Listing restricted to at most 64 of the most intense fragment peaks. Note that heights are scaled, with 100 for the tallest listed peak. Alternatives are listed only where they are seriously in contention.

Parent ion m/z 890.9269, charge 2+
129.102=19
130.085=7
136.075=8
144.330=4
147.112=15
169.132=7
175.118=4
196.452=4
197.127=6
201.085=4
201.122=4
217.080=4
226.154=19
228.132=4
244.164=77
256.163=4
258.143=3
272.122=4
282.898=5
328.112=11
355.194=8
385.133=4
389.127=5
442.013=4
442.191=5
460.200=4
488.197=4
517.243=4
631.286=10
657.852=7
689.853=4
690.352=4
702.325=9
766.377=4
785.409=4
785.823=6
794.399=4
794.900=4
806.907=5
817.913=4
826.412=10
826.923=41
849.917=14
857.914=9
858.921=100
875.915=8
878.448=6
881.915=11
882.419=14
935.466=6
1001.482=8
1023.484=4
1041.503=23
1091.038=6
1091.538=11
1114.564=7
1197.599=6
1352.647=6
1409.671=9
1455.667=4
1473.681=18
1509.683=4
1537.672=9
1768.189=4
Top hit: EASDLLRSELM(+15.99)M(+15.99)EPK
Match probability: 0.99
Formula: C73H125N19O28S2
Calculated monoisotopic mass: 1779.8383 Da
Precursor error: +0.5 ppm
Bonds covered: 7 of 14
Species: Sparus aurata
Order not shown by the fragments: E1-A2, S3-D4, L5-R7, S8-E9, M11-E13
Annotation: {"y1+": 147.112, "y2+": 244.164, "y11++": 689.853, "b2+": 201.085, "b7+": 785.409, "b9+": 1001.482, "b10+": 1114.564, "b13+": 1537.672, "y1-H2O+": 129.102, "y1-NH3+": 130.085, "y2-H2O+": 226.154, "y3-H2O+": 355.194, "y11-CH4SO++": 657.852, "b4-H2O+": 385.133, "b11-CH4SO+": 1197.599, "b13-CH4SO+": 1473.681, "a13+": 1509.683, "precursor-CH4SO++": 858.921, "precursor-H2O++": 881.915, "y11++ isotope": 690.352, "precursor-H2O++ isotope": 882.419}

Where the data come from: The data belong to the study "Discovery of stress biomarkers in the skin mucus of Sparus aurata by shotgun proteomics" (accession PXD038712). The biological material was derived from Sparus aurata. Peptides were produced with trypsin as the protease. What were the spectra measured on? Q Exactive.